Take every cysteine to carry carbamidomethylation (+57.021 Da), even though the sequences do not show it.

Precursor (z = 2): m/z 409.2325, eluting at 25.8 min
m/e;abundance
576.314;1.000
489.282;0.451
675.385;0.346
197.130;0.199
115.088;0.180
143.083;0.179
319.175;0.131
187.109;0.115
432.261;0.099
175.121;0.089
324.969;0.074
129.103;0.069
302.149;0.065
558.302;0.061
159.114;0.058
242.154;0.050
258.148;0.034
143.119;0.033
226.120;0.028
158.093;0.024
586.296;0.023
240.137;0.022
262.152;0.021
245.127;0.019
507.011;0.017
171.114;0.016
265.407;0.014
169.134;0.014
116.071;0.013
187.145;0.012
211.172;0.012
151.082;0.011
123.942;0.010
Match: AAVSGLGSR - 0.99
Calculated monoisotopic mass: 816.4454 Da | Mass error: +6.2 ppm | Explained intensity: 86% | Protein's organism: Homo sapiens | Order not fixed by the main ion series: none
Assigned peaks:
mz,ion
175.121,y1
262.152,y2
319.175,y3
432.261,y4
489.282,y5
576.314,y6
675.385,y7
143.083,b2
242.154,b3
158.093,y1-NH3
245.127,y2-NH3
302.149,y3-NH3
558.302,y6-H2O
115.088,a2
143.119,AV-CO internal
159.114,VS-CO internal
171.114,AV internal
187.109,VS internal
240.137,AVS-H2O internal
258.148,AVS internal

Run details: Sample species: Homo sapiens. Fragmented by HCD.